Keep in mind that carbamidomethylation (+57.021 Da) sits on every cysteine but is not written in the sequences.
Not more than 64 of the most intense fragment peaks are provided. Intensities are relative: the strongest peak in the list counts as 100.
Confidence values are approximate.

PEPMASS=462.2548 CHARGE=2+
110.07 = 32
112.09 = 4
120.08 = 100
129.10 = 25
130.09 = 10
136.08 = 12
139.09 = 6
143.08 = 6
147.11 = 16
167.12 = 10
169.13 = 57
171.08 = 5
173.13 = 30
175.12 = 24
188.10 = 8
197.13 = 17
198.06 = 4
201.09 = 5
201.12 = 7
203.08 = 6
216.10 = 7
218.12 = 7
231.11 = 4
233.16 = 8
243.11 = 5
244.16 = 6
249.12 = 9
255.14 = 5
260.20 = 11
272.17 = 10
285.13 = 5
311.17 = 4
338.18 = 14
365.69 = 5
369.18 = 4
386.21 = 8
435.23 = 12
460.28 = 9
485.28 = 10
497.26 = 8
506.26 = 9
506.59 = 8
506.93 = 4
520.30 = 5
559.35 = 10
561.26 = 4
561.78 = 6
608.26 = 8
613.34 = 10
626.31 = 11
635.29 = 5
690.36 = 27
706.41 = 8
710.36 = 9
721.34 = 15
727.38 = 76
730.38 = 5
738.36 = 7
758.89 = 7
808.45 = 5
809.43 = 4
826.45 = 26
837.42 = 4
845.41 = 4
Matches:
* PVNQVNPR	firm, 99%
Molecular formula: C39H66N14O12
Calculated mass: 922.4985 Da
Mass error: -3.7 ppm
Matched intensity: 33%
Species: Mus musculus
Neutral mass: 922.495 Da
What each peak is: y1 175.12; y2 272.17; y3 386.21; y4 485.28; y5 613.34; y6 727.38; y7 826.45; b2 197.13; b3 311.17; y2-NH3 255.14; y3-NH3 369.18; y6-NH3 710.36; y7-NH3 809.43; a2 169.13; immonium R-NH3 112.09

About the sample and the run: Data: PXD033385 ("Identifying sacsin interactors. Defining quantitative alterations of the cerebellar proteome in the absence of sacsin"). Organisms in this study: Homo sapiens and Mus musculus. Experimental condition: strain: C57BL/6; material: cerebellum; genotype: Sacs knockout; extract: whole tissue lysate (8 M urea); method: Orbitrap Exploris 480. The protein sample was treated with trypsin for digestion. Dissociation method: HCD.